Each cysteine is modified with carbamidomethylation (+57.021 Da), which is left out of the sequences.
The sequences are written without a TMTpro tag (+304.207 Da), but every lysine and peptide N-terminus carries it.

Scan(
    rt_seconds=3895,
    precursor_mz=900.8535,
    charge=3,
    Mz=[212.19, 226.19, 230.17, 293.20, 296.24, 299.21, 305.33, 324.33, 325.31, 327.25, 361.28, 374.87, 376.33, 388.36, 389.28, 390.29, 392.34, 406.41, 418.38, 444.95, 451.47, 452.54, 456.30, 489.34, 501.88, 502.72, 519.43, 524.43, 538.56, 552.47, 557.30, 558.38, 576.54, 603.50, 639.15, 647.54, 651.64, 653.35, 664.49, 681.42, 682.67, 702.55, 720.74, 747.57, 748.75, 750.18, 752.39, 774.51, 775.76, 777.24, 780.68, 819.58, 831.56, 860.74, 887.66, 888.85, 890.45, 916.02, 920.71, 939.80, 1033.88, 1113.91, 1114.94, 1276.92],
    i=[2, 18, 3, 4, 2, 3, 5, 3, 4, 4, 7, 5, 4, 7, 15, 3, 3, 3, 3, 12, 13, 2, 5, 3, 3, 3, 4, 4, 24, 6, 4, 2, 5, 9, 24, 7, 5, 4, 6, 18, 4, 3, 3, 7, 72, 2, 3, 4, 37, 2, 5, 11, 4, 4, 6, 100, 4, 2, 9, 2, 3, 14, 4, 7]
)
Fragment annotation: 451.47 -> y(1) +K, 226.19 -> y(1)++, 538.56 -> y(2) +S, 651.64 -> y(3) +I, 748.75 -> y(4) +P, 819.58 -> y(5) +A, 920.71 -> y(6) +T, 1033.88 -> y(7) +L, 406.41 -> b(1) +T, 519.43 -> b(2) +L, 576.54 -> b(3) +G, 647.54 -> b(4) +A, 775.76 -> b(5) +Q, 888.85 -> b(6) +L, 444.95 -> b(6)++, 1113.91 -> b(8) +PQ, 1276.92 -> b(9) +Y, 639.15 -> b(9)++, 720.74 -> b(10)++ +Y, 860.74 -> a(6), 452.54 -> y(1) iso1
Sequence: TLGAQLPQYYEVLTAPISK (firm)
PTMs: only the fixed ones; Formula: C113[13C]14H204N24[15N]4O35; Mass error: -0.3 ppm; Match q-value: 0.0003; Neutral mass: 2699.539 Da; Order taken from the database: P7-Q8, E11-V12

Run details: The sample was sourced from Mus musculus. Experimental condition: material: cerebellum; tmt mix: wild type and Fmr1 knockout. Digested with trypsin. Instrument used: Orbitrap Eclipse. Fragmentation used: HCD. Fragments were measured at unit resolution, so match them within 0.5 m/z.